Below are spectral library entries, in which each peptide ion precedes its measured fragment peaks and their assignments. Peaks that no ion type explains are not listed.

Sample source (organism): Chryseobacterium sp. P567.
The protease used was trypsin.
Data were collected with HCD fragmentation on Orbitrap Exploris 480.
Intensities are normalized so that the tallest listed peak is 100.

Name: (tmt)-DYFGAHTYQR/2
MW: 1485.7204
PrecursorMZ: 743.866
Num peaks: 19
110.071 32 imm. H
112.087 10 imm. R-NH3
136.075 13 imm. Y
158.092 13 y1-NH3
175.119 59 y1
230.170 100 whole tag
286.151 8 y2-NH3
345.197 41 b1
460.728 9 b6 2+
480.266 9 a2
502.245 9 b7-H2O 2+
508.260 11 b2
655.328 9 b3
712.352 13 b4
755.391 9 a5
783.385 29 b5
832.407 11 y7
920.444 10 b6
1142.537 16 y9
Reliability: confident

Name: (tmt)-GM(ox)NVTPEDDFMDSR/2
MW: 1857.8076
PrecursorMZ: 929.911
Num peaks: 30
120.081 3 imm. F
175.119 7 y1
230.170 12 whole tag
245.124 2 y2-NH3
262.151 47 y2
287.191 2 b1
370.229 3 b2-CH4SO
434.228 2 b2
457.154 2 PEDD internal
484.272 5 b3-CH4SO
548.270 2 b3
583.342 9 b4-CH4SO
619.345 2 a4
647.337 3 b4
655.286 19 y5
684.388 13 b5-CH4SO
748.385 4 b5
770.313 11 y6
885.343 4 y7
897.910 100 prec-CH4SO 2+
1025.510 5 b8-CH4SO
1089.500 3 b8
1111.435 12 y9
1140.536 8 b9-CH4SO
1204.531 3 b9
1212.489 6 y10
1418.641 2 b11-CH4SO
1425.596 3 y12
1508.639 2 y13-CH4SO
1533.676 11 b12-CH4SO
Reliability: confident

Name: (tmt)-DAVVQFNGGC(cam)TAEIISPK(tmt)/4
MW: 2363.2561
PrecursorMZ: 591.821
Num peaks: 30
120.081 51 imm. F
133.043 6 imm. C(cam)
173.092 5 TA internal
173.128 5 IS-CO internal
201.087 4 AE internal
201.123 5 IS internal
228.134 6 VQ internal
230.170 21 whole tag
237.168 40 y2 2+
262.119 5 FN internal
280.684 6 y3 2+
302.135 4 TAE internal
345.197 7 b1
376.276 59 y1
416.235 20 b2
473.331 100 y2
487.308 10 a3
515.303 81 b3
542.350 5 y3-H2O
560.361 66 y3
586.377 5 a4
614.371 63 b4
673.445 26 y4
742.430 55 b5
786.532 6 y5
889.497 12 b6
915.571 5 y6
1003.537 5 b7
1004.544 6 b7 isotope
1117.584 6 b9
Reliability: confident